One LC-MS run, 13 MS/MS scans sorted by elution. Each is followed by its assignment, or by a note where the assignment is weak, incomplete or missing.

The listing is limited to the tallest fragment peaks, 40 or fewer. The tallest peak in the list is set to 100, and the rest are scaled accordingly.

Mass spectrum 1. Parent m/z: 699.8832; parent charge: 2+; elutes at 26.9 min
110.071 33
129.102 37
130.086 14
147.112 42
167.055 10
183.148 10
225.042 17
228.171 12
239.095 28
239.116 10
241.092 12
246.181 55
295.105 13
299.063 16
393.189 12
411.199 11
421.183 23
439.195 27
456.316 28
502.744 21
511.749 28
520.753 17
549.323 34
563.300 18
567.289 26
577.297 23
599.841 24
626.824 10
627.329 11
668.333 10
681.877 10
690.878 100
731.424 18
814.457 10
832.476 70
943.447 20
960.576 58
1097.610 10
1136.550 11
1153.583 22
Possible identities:
- EATHKTSTSPIVK (secure, 99%)
Intensity explained: 83%
Ion assignments:
- Imm-H, 110.071
- y1-H2O, 129.102
- y1-NH3, 130.086
- y1, 147.112
- y2-H2O, 228.171
- internal-TH, 239.116
- y2, 246.181
- a4, 411.199
- b4-H2O, 421.183
- b4, 439.195
- y4, 456.316
- b10-H2O++, 511.749
- b10++, 520.753
- y10++, 549.323
- b5, 567.289
- b11++, 577.297
- y11++, 599.841
- b12++, 626.824
- b12++ 13C, 627.329
- b6, 668.333
- prec-H2O++, 690.878
- y7, 731.424
- y8-H2O, 814.457
- y8, 832.476
- b9, 943.447
- y9, 960.576
- y10, 1097.610
- b11-NH3, 1136.550
- b11, 1153.583

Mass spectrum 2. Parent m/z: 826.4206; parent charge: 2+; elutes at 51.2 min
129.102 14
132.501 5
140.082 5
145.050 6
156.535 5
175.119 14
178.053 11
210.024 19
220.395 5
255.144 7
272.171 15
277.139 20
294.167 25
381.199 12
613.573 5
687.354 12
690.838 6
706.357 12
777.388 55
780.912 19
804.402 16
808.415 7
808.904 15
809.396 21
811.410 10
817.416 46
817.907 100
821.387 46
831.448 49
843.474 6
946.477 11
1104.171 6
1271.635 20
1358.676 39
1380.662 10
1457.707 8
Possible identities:
- HRSPVEDVC[Carbamidomethyl]TAKPR (probable, 90%)
Intensity explained: 63%
Ion assignments:
- y1, 175.119
- y2-NH3, 255.144
- y2, 272.171
- b2-NH3, 277.139
- b2, 294.167
- b3, 381.199
- b12++, 690.838
- b6, 706.357
- prec-H2O++, 817.416
- prec-NH3++, 817.907
- b7, 821.387
- y7, 831.448
- y8, 946.477
- y11, 1271.635
- y12, 1358.676
- b12, 1380.662

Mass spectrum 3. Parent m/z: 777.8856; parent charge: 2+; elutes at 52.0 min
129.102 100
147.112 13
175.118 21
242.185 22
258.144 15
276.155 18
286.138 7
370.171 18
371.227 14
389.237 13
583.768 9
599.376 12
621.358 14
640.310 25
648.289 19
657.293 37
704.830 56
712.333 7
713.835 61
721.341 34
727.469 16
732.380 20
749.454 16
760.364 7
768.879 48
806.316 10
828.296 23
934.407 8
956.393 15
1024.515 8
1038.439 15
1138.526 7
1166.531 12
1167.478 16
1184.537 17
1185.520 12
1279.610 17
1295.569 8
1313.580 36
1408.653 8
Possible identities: none found

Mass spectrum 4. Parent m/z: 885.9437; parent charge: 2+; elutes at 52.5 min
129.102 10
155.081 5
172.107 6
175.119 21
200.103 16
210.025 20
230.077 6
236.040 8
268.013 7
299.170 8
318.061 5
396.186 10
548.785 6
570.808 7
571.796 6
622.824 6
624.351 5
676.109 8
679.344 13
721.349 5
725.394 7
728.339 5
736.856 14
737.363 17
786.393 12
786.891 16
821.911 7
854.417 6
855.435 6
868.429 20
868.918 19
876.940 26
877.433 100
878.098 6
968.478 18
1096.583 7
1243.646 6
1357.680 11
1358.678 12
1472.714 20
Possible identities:
- QAVN[Deamidated]NFKNETGYTKR (probable, 95%)
Intensity explained: 72%
Ion assignments:
- a2, 172.107
- y1, 175.119
- b2, 200.103
- internal-N[Deamidated]N, 230.077
- b3, 299.170
- b4-H2O, 396.186
- y9++, 548.785
- y5, 624.351
- y11++, 679.344
- y6, 725.394
- y12-NH3++, 728.339
- y12++, 736.856
- y12++ 13C, 737.363
- y13++, 786.393
- y13++ 13C, 786.891
- y14++, 821.911
- prec-H2O++, 876.940
- prec-NH3++, 877.433
- y8, 968.478
- y9, 1096.583
- y10, 1243.646
- y11, 1357.680
- y11 13C, 1358.678
- y12, 1472.714

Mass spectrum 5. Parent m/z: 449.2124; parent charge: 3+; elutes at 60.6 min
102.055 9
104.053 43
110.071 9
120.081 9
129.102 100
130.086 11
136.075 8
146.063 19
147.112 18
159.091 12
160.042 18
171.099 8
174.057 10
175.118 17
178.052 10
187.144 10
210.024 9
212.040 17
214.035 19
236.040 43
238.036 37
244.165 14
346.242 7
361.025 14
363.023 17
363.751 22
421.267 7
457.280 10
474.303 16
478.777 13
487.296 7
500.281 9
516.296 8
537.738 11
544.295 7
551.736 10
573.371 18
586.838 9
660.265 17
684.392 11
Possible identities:
- C[Pyro-carbamidomethyl]DMDDKRVVPK (favoured, 75%)
- anything else (outside chance, 25%)
Ion assignments:
- Imm-M, 104.053
- y1-H2O, 129.102
- y1-NH3, 130.086
- y1, 147.112
- y2, 244.165
- y6++, 363.751
- y7++, 421.267
- y8++, 478.777
- y9++, 544.295
- b9++, 551.736

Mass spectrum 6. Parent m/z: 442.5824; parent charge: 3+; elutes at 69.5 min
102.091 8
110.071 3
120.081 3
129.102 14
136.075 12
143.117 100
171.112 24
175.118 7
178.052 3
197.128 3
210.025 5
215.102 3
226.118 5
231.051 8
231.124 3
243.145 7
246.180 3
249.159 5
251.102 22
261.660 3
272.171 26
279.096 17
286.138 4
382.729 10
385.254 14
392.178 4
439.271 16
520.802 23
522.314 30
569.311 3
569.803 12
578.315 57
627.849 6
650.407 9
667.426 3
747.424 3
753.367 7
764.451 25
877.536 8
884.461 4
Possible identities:
- AVDYINKHLPR (secure, 99%)
Intensity explained: 86%
Ion assignments:
- Imm-H, 110.071
- Imm-Y, 136.075
- a2, 143.117
- b2, 171.112
- y1, 175.118
- internal-VD, 215.102
- internal-NK, 243.145
- internal-DY-CO, 251.102
- y4++, 261.660
- y2, 272.171
- internal-DY, 279.096
- b3, 286.138
- y6++, 382.729
- y3, 385.254
- internal-DYI, 392.178
- y7++, 439.271
- y8++, 520.802
- y4, 522.314
- y9-H2O++, 569.311
- y9-NH3++, 569.803
- y9++, 578.315
- y10++, 627.849
- y5, 650.407
- y6-NH3, 747.424
- y6, 764.451
- y7, 877.536

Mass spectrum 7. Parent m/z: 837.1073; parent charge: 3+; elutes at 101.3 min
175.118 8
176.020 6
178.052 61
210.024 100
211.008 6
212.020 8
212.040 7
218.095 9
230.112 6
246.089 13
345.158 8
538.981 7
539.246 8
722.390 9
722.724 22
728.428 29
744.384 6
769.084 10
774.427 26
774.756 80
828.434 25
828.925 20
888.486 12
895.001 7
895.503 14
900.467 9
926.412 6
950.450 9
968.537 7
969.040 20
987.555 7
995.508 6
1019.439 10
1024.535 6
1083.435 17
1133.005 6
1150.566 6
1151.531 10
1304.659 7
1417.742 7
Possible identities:
- VASPDAVTTITSSKLHC[Carbamidomethyl]IM[Oxidation]PHVK with an M+1 precursor (uncertain, 40%)
- ASHQHQEALRRELEAQVHTIR (outside chance, 15%)
- VASPDAVTTITSSKLH[Oxidation]C[Carbamidomethyl]IMPHVK with an M+1 precursor (outside chance, 5%)
- VASPDAVTTITSSKLHC[Carbamidomethyl]IMPH[Oxidation]VK with an M+1 precursor (outside chance, 5%)
- anything else (outside chance, 35%)
Ion assignments (first sequence):
- y9, 1150.566

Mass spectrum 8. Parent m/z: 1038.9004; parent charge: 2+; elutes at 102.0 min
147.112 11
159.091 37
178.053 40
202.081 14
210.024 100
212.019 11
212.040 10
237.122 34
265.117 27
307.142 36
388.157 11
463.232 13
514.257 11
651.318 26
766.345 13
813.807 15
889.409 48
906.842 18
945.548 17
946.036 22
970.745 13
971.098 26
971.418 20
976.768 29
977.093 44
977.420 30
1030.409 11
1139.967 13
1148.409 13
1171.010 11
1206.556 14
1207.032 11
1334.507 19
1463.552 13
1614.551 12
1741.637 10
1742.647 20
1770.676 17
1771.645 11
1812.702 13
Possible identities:
- TYADYESVNEC[Carbamidomethyl]MEGVC[Carbamidomethyl]K + a sodium ion in place of a proton (+21.982 Da) (site open) (probable, 90%)
Ion assignments:
- y1, 147.112
- a2, 237.122
- b2, 265.117
- y2, 307.142
- y4, 463.232
- y13++, 813.807
- y15++, 906.842
- y9, 1148.409
- y11, 1334.507
- y12, 1463.552
- b13, 1614.551
- y14, 1741.637
- y14 13C, 1742.647

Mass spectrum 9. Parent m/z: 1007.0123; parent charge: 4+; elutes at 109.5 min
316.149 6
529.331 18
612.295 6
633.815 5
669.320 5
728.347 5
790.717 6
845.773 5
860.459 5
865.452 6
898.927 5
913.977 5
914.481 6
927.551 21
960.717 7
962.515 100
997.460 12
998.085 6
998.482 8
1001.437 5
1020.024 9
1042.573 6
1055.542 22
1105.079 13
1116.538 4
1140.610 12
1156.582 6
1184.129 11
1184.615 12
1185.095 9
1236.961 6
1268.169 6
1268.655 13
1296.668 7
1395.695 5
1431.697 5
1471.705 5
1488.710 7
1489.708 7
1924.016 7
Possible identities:
- SVEPSEVKQATSTSGPASAVADPPSTEKEIDPTSIPTAIK with an M+2 precursor (probable, 90%)
Intensity explained: 72%
Ion assignments:
- b3, 316.149
- y5, 529.331
- b7, 728.347
- y25+++, 845.773
- y16++, 865.452
- b19-H2O++, 898.927
- y17++, 913.977
- y17++ 13C, 914.481
- y9, 927.551
- y18++, 962.515
- y19++, 1020.024
- y10, 1042.573
- b10, 1055.542
- y21++, 1105.079
- y22++, 1140.610
- b11, 1156.582
- y23++, 1184.129
- y25++, 1268.169
- y26++, 1296.668
- b14, 1431.697
- b15-NH3, 1471.705
- b15, 1488.710
- b15 13C, 1489.708
- y18, 1924.016

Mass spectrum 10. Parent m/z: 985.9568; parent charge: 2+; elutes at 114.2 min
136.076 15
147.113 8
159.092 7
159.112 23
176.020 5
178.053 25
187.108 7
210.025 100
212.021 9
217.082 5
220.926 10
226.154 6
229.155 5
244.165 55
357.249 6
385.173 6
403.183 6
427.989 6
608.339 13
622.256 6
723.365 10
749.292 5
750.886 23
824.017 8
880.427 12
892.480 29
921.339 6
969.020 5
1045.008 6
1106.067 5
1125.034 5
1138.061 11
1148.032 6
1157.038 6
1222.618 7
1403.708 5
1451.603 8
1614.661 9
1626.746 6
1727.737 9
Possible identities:
- C[Pyro-carbamidomethyl]KEGYQGDGLTC[Carbamidomethyl]VYIPK (outside chance, 35%)
- anything else (favoured, 65%)
Ion assignments:
- Imm-Y, 136.076
- y1, 147.113
- y2-H2O, 226.154
- y2, 244.165
- y3, 357.249
- b6, 749.292
- b8, 921.339
- y11, 1222.618
- b13, 1451.603
- b14, 1614.661
- b15, 1727.737

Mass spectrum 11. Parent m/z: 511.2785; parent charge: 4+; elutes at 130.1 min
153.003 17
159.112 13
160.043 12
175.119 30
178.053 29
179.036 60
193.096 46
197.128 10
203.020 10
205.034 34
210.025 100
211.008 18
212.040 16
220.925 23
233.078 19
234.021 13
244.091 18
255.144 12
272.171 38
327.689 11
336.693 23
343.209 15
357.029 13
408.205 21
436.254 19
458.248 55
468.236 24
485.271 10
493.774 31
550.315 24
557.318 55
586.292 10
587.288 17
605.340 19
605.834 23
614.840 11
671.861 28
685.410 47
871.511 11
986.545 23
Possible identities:
- GYKHTLN[Deamidated]QIDSVKVWPR (probable, 85%)
- GYKHTLNQ[Deamidated]IDSVKVWPR (outside chance, 10%)
Intensity explained: 57%
Ion assignments (first sequence):
- y1, 175.119
- a2, 193.096
- internal-N[Deamidated]Q, 244.091
- y2-NH3, 255.144
- y2, 272.171
- y5++, 343.209
- b7++, 408.205
- y7++, 436.254
- y3, 458.248
- b4-H2O, 468.236
- y8-NH3++, 485.271
- y8++, 493.774
- y9++, 550.315
- y4, 557.318
- b10++, 586.292
- b5, 587.288
- y10-H2O++, 605.340
- y10-NH3++, 605.834
- y11++, 671.861
- y5, 685.410
- y7, 871.511
- y8, 986.545

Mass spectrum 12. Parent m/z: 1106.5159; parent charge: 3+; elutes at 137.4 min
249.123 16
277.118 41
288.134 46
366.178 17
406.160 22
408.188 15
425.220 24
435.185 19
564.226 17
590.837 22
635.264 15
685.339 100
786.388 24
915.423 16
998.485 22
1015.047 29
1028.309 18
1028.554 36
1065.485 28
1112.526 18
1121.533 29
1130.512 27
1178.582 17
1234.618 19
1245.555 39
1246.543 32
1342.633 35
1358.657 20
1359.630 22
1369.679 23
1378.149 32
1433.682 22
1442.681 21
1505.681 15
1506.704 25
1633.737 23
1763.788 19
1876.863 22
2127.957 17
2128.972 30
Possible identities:
- ASFEEASNQLIN[Deamidated]HIEQFLDTNETPYFMK (outside chance, 35%)
- ASFEEASNQLINHIEQ[Deamidated]FLDTNETPYFMK (outside chance, 30%)
- ASFEEASN[Deamidated]QLINHIEQFLDTNETPYFMK (outside chance, 10%)
- anything else (outside chance, 25%)
Ion assignments (first sequence):
- internal-FE-CO, 249.123
- internal-FE, 277.118
- b3-H2O, 288.134
- internal-IN[Deamidated]H, 366.178
- internal-FEE, 406.160
- y3-NH3, 408.188
- y3, 425.220
- b4, 435.185
- b5, 564.226
- b6, 635.264
- y5, 685.339
- y6, 786.388
- y7, 915.423
- y9-H2O, 1112.526
- y9, 1130.512
- y10, 1245.555
- y24-NH3++, 1433.682
- b13, 1442.681
- y12, 1505.681
- y25++, 1506.704
- y13, 1633.737
- y17, 2127.957
- y17 13C, 2128.972

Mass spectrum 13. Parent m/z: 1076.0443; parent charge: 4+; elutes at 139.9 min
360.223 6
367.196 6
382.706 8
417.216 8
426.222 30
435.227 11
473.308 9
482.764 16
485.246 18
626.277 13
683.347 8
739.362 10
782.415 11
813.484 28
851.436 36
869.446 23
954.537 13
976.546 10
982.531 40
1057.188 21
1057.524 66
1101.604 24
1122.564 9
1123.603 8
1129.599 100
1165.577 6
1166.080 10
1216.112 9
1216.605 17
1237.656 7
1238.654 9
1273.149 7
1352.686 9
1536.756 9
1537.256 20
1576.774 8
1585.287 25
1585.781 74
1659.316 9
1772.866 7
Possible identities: unassigned

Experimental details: The study's record names Homo sapiens and Mus musculus. Proteins were subjected to digestion with trypsin. Instrument | Q Exactive.